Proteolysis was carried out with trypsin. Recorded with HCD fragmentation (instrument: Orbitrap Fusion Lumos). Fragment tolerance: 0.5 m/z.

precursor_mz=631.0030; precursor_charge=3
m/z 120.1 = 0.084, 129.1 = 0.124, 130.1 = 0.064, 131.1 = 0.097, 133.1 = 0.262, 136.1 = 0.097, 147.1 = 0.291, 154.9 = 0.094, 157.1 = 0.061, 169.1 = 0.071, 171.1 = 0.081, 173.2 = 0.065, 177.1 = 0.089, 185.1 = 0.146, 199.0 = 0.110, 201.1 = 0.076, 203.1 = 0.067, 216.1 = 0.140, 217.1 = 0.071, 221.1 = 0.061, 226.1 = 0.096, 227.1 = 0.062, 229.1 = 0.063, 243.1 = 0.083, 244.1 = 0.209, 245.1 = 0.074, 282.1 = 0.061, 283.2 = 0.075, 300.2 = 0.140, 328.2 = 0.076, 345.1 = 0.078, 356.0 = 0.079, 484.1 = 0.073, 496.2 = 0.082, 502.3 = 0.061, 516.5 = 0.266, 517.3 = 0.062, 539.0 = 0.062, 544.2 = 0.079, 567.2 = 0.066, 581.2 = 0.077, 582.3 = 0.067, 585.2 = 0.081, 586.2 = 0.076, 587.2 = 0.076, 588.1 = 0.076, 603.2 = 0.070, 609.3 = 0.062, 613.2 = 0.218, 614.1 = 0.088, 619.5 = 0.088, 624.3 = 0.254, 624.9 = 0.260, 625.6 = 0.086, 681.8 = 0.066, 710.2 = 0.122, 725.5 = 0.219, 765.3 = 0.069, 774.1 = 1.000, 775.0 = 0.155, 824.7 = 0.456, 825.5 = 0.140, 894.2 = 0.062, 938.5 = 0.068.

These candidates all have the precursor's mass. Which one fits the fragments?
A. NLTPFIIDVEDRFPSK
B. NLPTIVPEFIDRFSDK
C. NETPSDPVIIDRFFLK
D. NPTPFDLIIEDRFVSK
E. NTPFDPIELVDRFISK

C, NETPSDPVIIDRFFLK. A count of matched b and y ions gives 2 for A, 4 for B, 13 for C, 1 for D and 3 for E.

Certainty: 99%
Ion assignments: 774.1 [y13^2+] | 824.7 [y14^2+] | 147.1 [y1] | 516.5 [y13^3+] | 624.3 [y10^2+] | 725.5 [y12^2+] | 244.1 [b2] | 216.1 [a2] | 129.1 [y1-18] | 226.1 [b2-18] | 120.1 [imm. F] | 243.1 [y2-17] | 345.1 [b3] | 328.2 [b3-17] | 938.5 [y7] | 681.8 [y11^2+]